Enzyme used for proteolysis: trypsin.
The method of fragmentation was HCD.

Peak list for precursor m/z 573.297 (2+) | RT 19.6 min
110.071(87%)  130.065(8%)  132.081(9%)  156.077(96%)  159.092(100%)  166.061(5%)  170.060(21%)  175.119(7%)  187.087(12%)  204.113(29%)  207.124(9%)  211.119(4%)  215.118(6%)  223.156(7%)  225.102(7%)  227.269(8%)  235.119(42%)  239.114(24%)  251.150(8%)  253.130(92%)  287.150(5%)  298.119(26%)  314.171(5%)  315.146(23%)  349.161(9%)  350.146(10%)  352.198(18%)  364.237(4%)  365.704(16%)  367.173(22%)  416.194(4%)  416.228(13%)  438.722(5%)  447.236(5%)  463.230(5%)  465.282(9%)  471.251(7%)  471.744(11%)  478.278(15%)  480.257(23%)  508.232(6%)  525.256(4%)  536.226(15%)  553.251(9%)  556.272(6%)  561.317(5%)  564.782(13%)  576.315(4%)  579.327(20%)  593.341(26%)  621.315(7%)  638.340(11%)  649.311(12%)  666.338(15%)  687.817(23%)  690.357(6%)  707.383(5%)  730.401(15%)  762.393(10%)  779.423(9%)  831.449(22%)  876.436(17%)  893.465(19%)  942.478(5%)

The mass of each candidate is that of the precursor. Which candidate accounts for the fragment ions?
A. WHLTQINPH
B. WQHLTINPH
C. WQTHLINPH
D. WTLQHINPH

The answer is C. How many b and y ions does each candidate match? 8 for A, 11 for B, 16 for C and 8 for D.

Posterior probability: 0.99
Labelled peaks: Imm-H (110.071); y1 (156.077); Imm-W (159.092); int(TH-28) (211.119); int(HL-28) (223.156); y2-18 (235.119); int(TH) (239.114); int(HL) (251.150); y2 (253.130); a2 (287.150); b2-17 (298.119); b2 (315.146); y3-18 (349.161); y3-17 (350.146); int(THL) (352.198); int(HLI) (364.237); y6^2+ (365.704); y3 (367.173); b3 (416.194); y7^2+ (416.228); b7-17^2+ (438.722); b7^2+ (447.236); y4-17 (463.230); int(THLI) (465.282); y8-18^2+ (471.251); y8-17^2+ (471.744); int(HLIN) (478.278); y4 (480.257); a4 (525.256); b4-17 (536.226); b4 (553.251); precursor-17^2+ (564.782); y5-17 (576.315); y5 (593.341); a5 (638.340); b5-17 (649.311); b5 (666.338); y6 (730.401); b6-17 (762.393); b6 (779.423); y7 (831.449); b7-17 (876.436); b7 (893.465); y8-17 (942.478)